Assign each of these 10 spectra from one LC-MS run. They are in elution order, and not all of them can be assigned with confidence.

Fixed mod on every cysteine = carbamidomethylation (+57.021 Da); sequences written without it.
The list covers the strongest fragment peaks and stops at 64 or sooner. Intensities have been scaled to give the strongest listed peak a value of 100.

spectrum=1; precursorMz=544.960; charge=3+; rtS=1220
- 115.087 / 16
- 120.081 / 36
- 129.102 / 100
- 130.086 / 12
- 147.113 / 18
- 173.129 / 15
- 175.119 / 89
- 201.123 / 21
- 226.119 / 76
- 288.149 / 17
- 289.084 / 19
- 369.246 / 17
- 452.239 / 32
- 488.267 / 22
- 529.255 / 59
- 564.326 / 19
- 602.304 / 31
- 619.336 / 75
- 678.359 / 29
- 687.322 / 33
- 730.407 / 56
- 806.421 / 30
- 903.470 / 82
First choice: RMLSNKPQDFQIR
How sure: 99%
PTMs: none
Chemical formula: C70H117N23O20S
Explained intensity: 58%
Taxon: Mus musculus
Observed mass: 1631.858 Da
Ion assignments: Imm-F 120.081, y1+ 175.119, b3++ 201.123, internal PQ 226.119, b2+ 288.149, y7++ 452.239, b4+ 488.267, b5+ 602.304, y5+ 678.359, b6+ 730.407, y6+ 806.421, y7+ 903.470

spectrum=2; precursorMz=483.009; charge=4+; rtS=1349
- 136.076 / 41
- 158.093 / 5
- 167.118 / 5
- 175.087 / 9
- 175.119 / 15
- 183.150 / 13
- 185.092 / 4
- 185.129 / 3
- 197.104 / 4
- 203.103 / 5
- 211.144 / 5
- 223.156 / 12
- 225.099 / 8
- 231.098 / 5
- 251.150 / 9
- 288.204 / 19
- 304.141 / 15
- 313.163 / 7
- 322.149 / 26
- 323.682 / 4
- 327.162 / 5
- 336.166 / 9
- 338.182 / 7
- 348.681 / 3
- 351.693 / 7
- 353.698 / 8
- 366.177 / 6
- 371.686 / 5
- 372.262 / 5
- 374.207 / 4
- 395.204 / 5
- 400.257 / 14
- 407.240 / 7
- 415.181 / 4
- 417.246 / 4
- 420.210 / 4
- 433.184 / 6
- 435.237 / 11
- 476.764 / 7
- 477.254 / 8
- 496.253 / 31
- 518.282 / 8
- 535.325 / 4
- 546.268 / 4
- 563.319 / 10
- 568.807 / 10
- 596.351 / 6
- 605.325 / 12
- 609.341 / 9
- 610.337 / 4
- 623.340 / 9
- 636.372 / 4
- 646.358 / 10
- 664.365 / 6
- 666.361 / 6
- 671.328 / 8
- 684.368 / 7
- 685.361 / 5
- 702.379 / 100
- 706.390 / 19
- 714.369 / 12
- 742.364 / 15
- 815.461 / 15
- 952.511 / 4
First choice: KVTAYTEPSHIPSTELR
How sure: 99%
PTMs: none
Chemical formula: C85H137N23O28
Explained intensity: 62%
Taxon: Mus musculus
Observed mass: 1928.007 Da
Ion assignments: Imm-Y 136.076, y1-NH3+ 158.093, y1+ 175.119, internal PS 185.092, internal SH-CO 197.104, internal TE-CO 203.103, b2-NH3+ 211.144, internal HI-CO 223.156, internal SH 225.099, internal TE 231.098, internal HI 251.150, y2+ 288.204, internal PSH-H2O 304.141, internal PSH 322.149, b6-H2O++ 323.682, internal SHI 338.182, y6++ 351.693, a4+ 372.262, b4+ 400.257, internal TEPS 415.181, y3+ 417.246, internal PSHI 435.237, y8++ 476.764, a5+ 535.325, b5+ 563.319, y10++ 568.807, y5+ 605.325, a6+ 636.372, b6-H2O+ 646.358, b6+ 664.365, y6-H2O+ 684.368, y6+ 702.379, y7+ 815.461

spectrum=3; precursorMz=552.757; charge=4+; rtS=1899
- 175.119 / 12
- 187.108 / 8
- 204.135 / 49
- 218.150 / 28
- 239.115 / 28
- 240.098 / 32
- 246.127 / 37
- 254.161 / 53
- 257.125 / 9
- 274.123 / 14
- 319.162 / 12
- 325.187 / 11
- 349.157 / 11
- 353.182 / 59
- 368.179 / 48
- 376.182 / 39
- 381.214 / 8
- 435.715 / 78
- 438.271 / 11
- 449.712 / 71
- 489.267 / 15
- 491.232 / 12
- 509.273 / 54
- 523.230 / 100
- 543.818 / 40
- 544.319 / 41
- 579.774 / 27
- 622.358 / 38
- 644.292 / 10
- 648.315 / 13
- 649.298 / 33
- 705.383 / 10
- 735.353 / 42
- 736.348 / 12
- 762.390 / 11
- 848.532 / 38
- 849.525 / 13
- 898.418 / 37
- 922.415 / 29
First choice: RPHETGGYM[Oxidation]LECLCLGNGK
How sure: 90%
PTMs: oxidation on M9
Chemical formula: C91H146N28O30S3
Explained intensity: 39%
Taxon: Mus musculus
Observed mass: 2206.999 Da
Ion assignments: y2-NH3+ 187.108, y2+ 204.135, b2+ 254.161, b9+++ 349.157, b7++ 368.179, b8++ 449.712, b9++ 523.230, b10++ 579.774, b11++ 644.292, y6+ 648.315, b7+ 735.353, b8+ 898.418

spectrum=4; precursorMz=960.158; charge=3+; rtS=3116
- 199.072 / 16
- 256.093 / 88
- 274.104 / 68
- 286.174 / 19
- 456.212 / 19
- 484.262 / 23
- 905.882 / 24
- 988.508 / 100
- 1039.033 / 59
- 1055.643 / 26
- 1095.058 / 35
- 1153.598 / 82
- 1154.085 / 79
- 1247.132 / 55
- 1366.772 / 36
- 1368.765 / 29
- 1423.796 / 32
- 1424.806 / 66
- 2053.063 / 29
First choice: GSEISVTQTPACSHGPVDVVFLLHATR
How sure: 90%
PTMs: only the fixed ones
Chemical formula: C125H200N36O40S
Explained intensity: 60%
Taxon: Mus musculus
Observed mass: 2877.452 Da
Ion assignments: b3-H2O+ 256.093, b3+ 274.104, b5-H2O+ 456.212, y4+ 484.262, y18++ 988.508, y19++ 1039.033, y9+ 1055.643, y21++ 1153.598, y12+ 1366.772, y13+ 1423.796

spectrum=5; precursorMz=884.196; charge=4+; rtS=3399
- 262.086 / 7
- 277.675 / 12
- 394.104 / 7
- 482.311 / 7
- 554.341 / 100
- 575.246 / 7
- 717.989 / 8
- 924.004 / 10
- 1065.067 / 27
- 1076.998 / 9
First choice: CTPPIEASQCHEAVLTDNFNQLLLLDPPGKR
How sure: 60%
Could also be: other (40%)
Observed mass: 3532.755 Da
Ion assignments: b2+ 262.086, y5++ 277.675, y5+ 554.341

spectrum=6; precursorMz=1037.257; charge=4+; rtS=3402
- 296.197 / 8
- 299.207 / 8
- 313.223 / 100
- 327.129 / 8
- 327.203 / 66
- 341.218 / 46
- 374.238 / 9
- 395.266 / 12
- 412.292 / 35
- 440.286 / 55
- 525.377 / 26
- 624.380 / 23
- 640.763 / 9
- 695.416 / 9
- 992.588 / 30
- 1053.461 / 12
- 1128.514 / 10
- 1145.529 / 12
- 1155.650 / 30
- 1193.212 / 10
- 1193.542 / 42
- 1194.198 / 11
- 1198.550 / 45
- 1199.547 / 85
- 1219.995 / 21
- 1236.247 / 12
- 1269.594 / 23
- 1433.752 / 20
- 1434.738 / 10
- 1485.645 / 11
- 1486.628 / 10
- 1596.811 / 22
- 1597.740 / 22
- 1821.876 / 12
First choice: LGGIVLPNDGQCHLENNVYTMSHYYDYPSIAHLVQK
How sure: 90%
PTMs: only the fixed ones
Chemical formula: C185H277N49O56S2
Explained intensity: 59%
Taxon: Mus musculus
Observed mass: 4144.999 Da
Ion assignments: a4+ 313.223, internal PND 327.129, internal GGIV 327.203, b4+ 341.218, y3+ 374.238, a5+ 412.292, b5+ 440.286, y5+ 624.380, y6+ 695.416, y9+ 992.588, y10+ 1155.650, y30+++ 1198.550, y31+++ 1236.247, y12+ 1433.752, y13+ 1596.811

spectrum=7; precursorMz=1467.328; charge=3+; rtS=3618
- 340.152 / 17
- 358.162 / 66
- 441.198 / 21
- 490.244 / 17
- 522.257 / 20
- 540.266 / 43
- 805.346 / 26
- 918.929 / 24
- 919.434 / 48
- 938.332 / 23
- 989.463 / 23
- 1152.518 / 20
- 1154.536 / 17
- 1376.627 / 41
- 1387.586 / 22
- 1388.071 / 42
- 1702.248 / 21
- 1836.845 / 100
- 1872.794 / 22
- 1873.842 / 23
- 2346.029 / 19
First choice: EEVVTVGNAVSEGLNQPTDDSCFDPYTVSHYAIGEEWER
How sure: 60%
Could also be: other (40%)
Observed mass: 4398.962 Da
Ion assignments: b3-H2O+ 340.152, b3+ 358.162, y3+ 490.244, b5-H2O+ 540.266, y6+ 805.346, y15++ 918.929, y15++ isotope 919.434, y8+ 989.463, y9+ 1152.518, y11+ 1376.627, y23++ 1387.586, y15+ 1836.845, y19+ 2346.029

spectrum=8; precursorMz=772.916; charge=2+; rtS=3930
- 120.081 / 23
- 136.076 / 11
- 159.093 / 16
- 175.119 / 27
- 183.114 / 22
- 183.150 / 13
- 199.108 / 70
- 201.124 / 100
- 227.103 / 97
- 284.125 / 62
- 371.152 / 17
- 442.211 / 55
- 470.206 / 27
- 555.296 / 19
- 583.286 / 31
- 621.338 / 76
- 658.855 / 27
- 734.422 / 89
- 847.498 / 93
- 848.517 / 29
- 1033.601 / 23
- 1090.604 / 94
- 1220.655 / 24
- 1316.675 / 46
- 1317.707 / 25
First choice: EVPEGWLIFVAER
How sure: 99%
PTMs: none
Chemical formula: C73H109N17O20
Explained intensity: 75%
Taxon: Mus musculus
Observed mass: 1543.817 Da
Ion assignments: Imm-F 120.081, Imm-W 159.093, y1+ 175.119, internal PE-CO 199.108, a2+ 201.124, internal PE 227.103, internal PEG 284.125, internal PEGW 470.206, internal PEGWL 583.286, y5+ 621.338, y11++ 658.855, y6+ 734.422, y7+ 847.498, y9+ 1090.604

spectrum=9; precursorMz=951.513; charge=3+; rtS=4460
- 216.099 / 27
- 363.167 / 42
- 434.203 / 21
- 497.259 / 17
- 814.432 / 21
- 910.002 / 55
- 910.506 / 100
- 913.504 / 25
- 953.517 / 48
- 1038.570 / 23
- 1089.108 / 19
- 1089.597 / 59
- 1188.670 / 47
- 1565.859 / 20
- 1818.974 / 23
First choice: NTFAEITGLSPGVTYLFKVFAVHQGR
How sure: 90%
PTMs: none
Chemical formula: C133H202N34O36
Explained intensity: 89%
Taxon: Mus musculus
Observed mass: 2851.517 Da
Ion assignments: b2+ 216.099, b3+ 363.167, b4+ 434.203, y4+ 497.259, y7+ 814.432, y16++ 910.002, y16++ isotope 910.506, y8+ 913.504, y17++ 953.517, y19++ 1038.570, y20++ 1089.108, y10+ 1188.670, y13+ 1565.859, y16+ 1818.974

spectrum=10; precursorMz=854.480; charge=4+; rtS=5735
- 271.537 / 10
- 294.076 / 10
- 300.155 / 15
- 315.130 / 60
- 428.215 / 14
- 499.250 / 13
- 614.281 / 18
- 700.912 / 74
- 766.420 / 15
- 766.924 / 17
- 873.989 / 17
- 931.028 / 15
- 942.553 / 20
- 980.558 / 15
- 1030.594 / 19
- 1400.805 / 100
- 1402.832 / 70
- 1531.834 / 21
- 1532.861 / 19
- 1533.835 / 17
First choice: DAQIADILSTAGTVVTITIMPTFIFEHIIKR
How sure: 90%
PTMs: none
Chemical formula: C156H256N38O45S
Explained intensity: 68%
Taxon: Mus musculus
Observed mass: 3413.891 Da
Ion assignments: internal IAD 300.155, b3+ 315.130, b4+ 428.215, b5+ 499.250, b6+ 614.281, y11++ 700.912, y12++ 766.420, y12++ isotope 766.924, y7+ 942.553, y16++ 980.558, y11+ 1400.805, y12+ 1531.834

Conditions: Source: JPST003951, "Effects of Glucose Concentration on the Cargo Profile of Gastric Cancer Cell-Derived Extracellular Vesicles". This sample is of Mus musculus origin. EVs isolated from conditioned media of GAN-KP cells; proteins analysed by LC-MS/MS on a Q Exactive and searched against SwissProt Mus musculus. Sample details: strain: GAN-KP gastric cancer cells; material: extracellular vesicles from conditioned medium. Proteins were cut into peptides with trypsin. The data come from Q Exactive.